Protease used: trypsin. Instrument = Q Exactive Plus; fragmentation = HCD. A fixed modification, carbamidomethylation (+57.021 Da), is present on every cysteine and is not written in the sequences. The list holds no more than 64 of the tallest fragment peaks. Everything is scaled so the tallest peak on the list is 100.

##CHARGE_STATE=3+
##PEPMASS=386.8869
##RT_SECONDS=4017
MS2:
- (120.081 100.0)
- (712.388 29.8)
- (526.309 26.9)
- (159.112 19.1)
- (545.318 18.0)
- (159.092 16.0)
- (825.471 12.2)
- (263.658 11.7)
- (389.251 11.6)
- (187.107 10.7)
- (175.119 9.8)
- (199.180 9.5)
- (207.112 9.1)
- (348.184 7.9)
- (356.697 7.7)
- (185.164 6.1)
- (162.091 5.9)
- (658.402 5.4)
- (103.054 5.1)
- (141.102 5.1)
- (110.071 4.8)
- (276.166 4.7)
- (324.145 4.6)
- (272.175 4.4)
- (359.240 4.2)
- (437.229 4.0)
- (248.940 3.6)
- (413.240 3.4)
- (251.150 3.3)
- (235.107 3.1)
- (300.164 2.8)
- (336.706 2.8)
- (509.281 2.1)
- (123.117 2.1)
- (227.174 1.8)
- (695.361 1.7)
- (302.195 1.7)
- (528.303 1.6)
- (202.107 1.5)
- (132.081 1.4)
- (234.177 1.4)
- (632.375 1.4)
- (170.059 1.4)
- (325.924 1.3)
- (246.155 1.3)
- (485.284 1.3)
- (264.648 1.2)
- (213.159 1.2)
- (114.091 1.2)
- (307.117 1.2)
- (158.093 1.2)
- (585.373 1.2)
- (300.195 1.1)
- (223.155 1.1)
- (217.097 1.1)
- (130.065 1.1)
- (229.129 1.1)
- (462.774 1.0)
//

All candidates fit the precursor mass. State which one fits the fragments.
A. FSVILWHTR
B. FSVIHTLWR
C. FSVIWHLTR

Choice C, FSVIWHLTR.

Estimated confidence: 99%
Fragment matches: 175.119 (y(1)) | 276.166 (y(2)) | 389.251 (y(3)) | 526.309 (y(4)) | 263.658 (y(4)²⁺) | 712.388 (y(5)) | 356.697 (y(5)²⁺) | 825.471 (y(6)) | 413.240 (y(6)²⁺) | 462.774 (y(7)²⁺) | 235.107 (b(2)) | 158.093 (y(1)-NH3) | 509.281 (y(4)-NH3) | 695.361 (y(5)-NH3) | 348.184 (y(5)-NH3²⁺) | 217.097 (b(2)-H2O) | 207.112 (a(2)) | 159.112 (internal SV-CO) | 185.164 (internal VI-CO) | 187.107 (internal SV) | 213.159 (internal VI) | 223.155 (internal HL-CO) | 251.150 (internal HL) | 324.145 (internal WH) | 437.229 (internal IWH) | 110.071 (imm. H) | 120.081 (imm. F) | 159.092 (imm. W)